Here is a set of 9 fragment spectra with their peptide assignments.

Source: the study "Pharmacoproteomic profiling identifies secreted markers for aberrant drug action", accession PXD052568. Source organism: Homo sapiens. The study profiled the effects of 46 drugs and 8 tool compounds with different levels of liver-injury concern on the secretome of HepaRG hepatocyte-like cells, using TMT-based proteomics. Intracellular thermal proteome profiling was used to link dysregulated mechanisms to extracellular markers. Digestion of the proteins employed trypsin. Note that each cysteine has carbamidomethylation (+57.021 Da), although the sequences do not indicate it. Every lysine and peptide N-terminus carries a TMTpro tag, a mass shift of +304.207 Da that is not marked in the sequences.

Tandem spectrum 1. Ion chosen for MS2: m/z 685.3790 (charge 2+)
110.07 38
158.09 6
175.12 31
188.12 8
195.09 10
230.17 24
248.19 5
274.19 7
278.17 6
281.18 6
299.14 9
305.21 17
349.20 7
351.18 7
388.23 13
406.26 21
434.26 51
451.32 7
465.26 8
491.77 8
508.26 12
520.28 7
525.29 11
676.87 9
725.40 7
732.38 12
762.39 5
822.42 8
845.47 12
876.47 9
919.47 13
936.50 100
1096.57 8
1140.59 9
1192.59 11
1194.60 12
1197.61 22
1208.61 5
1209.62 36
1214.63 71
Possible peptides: {"EPNSLHGGVR": "99%"}
Annotation:
* 110.07 = H immonium
* 158.09 = y1-NH3+
* 175.12 = y1+
* 195.09 = internal HG
* 274.19 = y2+
* 299.14 = internal PNS
* 305.21 = whole tag
* 351.18 = internal HGGV
* 388.23 = y4+
* 406.26 = a1+
* 434.26 = b1+
* 491.77 = b6++
* 508.26 = y5-NH3+
* 520.28 = b7++
* 525.29 = y5+
* 676.87 = p-NH3++
* 725.40 = y7+
* 732.38 = b4+
* 822.42 = y8-NH3+
* 845.47 = b5+
* 919.47 = y9-NH3+
* 936.50 = y9+
* 1096.57 = b8+

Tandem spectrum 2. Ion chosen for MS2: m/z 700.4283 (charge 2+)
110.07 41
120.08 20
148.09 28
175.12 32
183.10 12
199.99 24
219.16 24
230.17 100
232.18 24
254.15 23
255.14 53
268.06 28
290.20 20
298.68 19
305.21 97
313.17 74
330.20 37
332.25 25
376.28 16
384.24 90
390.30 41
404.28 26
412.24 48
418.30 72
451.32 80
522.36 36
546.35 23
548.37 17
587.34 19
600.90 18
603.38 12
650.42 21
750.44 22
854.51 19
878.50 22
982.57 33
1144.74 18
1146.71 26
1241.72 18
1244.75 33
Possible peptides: {"IQGFQAK": "99%"}
Annotation:
* 120.08 = F immonium
* 305.21 = whole tag
* 390.30 = a1+
* 418.30 = b1+
* 451.32 = y1+
* 522.36 = y2+
* 546.35 = b2+
* 603.38 = b3+
* 650.42 = y3+
* 750.44 = b4+
* 854.51 = y5+
* 878.50 = b5+
* 982.57 = y6+

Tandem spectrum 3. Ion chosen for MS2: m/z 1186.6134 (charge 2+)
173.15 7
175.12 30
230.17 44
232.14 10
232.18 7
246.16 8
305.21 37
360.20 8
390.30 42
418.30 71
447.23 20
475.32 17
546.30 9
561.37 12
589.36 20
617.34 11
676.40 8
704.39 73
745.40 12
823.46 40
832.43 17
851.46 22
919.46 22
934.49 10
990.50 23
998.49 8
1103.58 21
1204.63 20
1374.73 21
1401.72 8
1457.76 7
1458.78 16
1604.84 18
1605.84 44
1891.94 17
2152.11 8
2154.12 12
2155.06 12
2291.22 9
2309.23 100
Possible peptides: {"LGNDFM(ox)GITLASSQAVSNAR": "99%"}
Annotation:
* 175.12 = y1+
* 246.16 = y2+
* 305.21 = whole tag
* 360.20 = y3+
* 390.30 = a1+
* 418.30 = b1+
* 447.23 = y4+
* 475.32 = b2+
* 546.30 = y5+
* 561.37 = a3+
* 589.36 = b3+
* 617.34 = y6+
* 676.40 = a4+
* 704.39 = b4+
* 745.40 = y7+
* 823.46 = a5+
* 832.43 = y8+
* 851.46 = b5+
* 919.46 = y9+
* 990.50 = y10+
* 998.49 = b6+
* 1103.58 = y11+
* 1204.63 = y12+
* 1374.73 = y14+
* 1604.84 = y16-CH4SO+

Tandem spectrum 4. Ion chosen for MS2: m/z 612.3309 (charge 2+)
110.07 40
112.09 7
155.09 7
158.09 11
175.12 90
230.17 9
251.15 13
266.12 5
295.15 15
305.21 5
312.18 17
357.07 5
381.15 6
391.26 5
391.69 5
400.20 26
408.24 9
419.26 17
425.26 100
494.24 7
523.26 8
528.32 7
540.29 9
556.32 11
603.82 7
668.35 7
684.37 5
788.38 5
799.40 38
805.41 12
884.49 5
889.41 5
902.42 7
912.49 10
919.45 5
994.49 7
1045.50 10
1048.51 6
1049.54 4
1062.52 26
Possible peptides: {"NHQDLHR": "99%"}
Annotation:
* 110.07 = H immonium
* 112.09 = R-NH3 immonium
* 158.09 = y1-NH3+
* 175.12 = y1+
* 251.15 = internal LH
* 266.12 = internal HQ
* 295.15 = y2-NH3+
* 305.21 = whole tag
* 312.18 = y2+
* 381.15 = internal HQD
* 391.26 = a1+
* 391.69 = b4-NH3++
* 400.20 = b4++
* 408.24 = y3-NH3+
* 419.26 = b1+
* 425.26 = y3+
* 494.24 = internal HQDL
* 523.26 = y4-NH3+
* 528.32 = a2+
* 540.29 = y4+
* 556.32 = b2+
* 603.82 = p-NH3++
* 668.35 = y5+
* 684.37 = b3+
* 788.38 = y6-NH3+
* 799.40 = b4+
* 805.41 = y6+
* 884.49 = a5+
* 912.49 = b5+
* 1049.54 = b6+

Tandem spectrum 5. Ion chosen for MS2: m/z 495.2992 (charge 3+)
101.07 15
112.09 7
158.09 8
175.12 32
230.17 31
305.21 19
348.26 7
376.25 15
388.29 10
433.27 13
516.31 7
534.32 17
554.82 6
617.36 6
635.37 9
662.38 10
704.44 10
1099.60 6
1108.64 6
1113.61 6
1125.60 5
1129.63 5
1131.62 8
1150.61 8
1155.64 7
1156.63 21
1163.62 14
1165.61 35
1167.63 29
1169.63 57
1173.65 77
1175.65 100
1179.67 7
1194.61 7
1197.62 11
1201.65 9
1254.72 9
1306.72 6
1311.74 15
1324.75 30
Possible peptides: {"AGTTQGGKR": "99%"}
Annotation:
* 101.07 = Q immonium
* 112.09 = R-NH3 immonium
* 158.09 = y1-NH3+
* 175.12 = y1+
* 305.21 = whole tag
* 348.26 = a1+
* 376.25 = b1+
* 433.27 = b2+
* 516.31 = b3-H2O+
* 534.32 = b3+
* 554.82 = y8++
* 617.36 = b4-H2O+
* 635.37 = b4+
* 704.44 = y4-NH3+
* 1108.64 = y8+

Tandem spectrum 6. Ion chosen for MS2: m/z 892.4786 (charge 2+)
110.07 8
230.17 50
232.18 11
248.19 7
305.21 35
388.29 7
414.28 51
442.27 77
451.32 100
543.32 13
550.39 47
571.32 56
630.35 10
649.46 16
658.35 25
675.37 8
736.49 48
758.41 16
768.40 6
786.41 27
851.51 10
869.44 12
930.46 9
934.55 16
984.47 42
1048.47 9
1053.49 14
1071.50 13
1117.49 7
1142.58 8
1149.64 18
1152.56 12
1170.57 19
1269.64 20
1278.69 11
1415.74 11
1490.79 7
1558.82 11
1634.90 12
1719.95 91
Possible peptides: {"HESQM(ox)DSVVK": "99%"}
Annotation:
* 110.07 = H immonium
* 305.21 = whole tag
* 414.28 = a1+
* 442.27 = b1+
* 451.32 = y1+
* 543.32 = a2+
* 550.39 = y2+
* 571.32 = b2+
* 630.35 = a3+
* 649.46 = y3+
* 658.35 = b3+
* 736.49 = y4+
* 758.41 = a4+
* 768.40 = b4-H2O+
* 786.41 = b4+
* 851.51 = y5+
* 869.44 = b5-CH4SO+
* 934.55 = y6-CH4SO+
* 984.47 = b6-CH4SO+
* 1048.47 = b6+
* 1071.50 = b7-CH4SO+
* 1117.49 = b7-H2O+
* 1149.64 = y8-CH4SO+
* 1170.57 = b8-CH4SO+
* 1269.64 = b9-CH4SO+
* 1278.69 = y9-CH4SO+

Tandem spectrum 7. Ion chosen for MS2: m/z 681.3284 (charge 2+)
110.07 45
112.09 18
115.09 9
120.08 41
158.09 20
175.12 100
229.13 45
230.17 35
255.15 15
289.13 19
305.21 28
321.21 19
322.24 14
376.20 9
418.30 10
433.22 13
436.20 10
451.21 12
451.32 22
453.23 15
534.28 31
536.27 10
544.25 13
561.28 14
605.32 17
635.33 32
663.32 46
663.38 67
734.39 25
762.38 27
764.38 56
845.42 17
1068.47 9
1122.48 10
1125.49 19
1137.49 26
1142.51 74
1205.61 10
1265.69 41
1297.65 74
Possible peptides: {"GGDEVM(ox)FMR": "99%"}
Annotation:
* 112.09 = R-NH3 immonium
* 120.08 = F immonium
* 158.09 = y1-NH3+
* 175.12 = y1+
* 289.13 = y2-NH3+
* 305.21 = whole tag
* 436.20 = y3-NH3+
* 453.23 = y3+
* 534.28 = b3+
* 536.27 = y4-CH4SO+
* 635.33 = a4+
* 663.32 = b4+
* 764.38 = y6-CH4SO+

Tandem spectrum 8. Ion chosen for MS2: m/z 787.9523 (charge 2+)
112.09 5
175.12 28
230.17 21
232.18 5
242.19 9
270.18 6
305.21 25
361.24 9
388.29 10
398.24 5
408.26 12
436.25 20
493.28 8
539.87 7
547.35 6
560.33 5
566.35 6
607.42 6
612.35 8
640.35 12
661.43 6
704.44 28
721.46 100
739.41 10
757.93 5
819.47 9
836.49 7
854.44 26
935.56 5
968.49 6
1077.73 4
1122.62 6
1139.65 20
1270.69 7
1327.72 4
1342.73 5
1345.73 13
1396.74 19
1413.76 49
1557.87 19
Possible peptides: {"MGFVDNKR": "99%"}
Annotation:
* 112.09 = R-NH3 immonium
* 175.12 = y1+
* 305.21 = whole tag
* 408.26 = a1+
* 436.25 = b1+
* 493.28 = b2+
* 547.35 = internal NK
* 607.42 = y2+
* 612.35 = a3+
* 640.35 = b3+
* 704.44 = y3-NH3+
* 721.46 = y3+
* 739.41 = b4+
* 819.47 = y4-NH3+
* 836.49 = y4+
* 854.44 = b5+
* 935.56 = y5+
* 968.49 = b6+
* 1122.62 = y7-NH3+
* 1139.65 = y7+

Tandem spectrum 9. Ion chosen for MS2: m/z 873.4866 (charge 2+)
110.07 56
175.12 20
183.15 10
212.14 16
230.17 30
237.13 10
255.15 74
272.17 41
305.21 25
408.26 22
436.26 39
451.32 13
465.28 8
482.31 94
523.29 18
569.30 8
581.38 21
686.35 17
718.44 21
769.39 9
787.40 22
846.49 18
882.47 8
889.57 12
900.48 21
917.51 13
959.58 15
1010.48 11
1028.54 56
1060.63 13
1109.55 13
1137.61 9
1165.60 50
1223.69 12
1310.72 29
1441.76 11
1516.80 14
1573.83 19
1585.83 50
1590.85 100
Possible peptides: {"MSYTLQHVPIPR": "99%"}
Annotation:
* 110.07 = H immonium
* 175.12 = y1+
* 237.13 = internal HV
* 255.15 = y2-NH3+
* 272.17 = y2+
* 305.21 = whole tag
* 408.26 = a1+
* 436.26 = b1+
* 465.28 = y4-NH3+
* 482.31 = y4+
* 523.29 = b2+
* 581.38 = y5+
* 686.35 = b3+
* 718.44 = y6+
* 769.39 = b4-H2O+
* 787.40 = b4+
* 846.49 = y7+
* 882.47 = b5-H2O+
* 900.48 = b5+
* 959.58 = y8+
* 1028.54 = b6+
* 1060.63 = y9+
* 1137.61 = a7+
* 1165.60 = b7+
* 1223.69 = y10+
* 1310.72 = y11+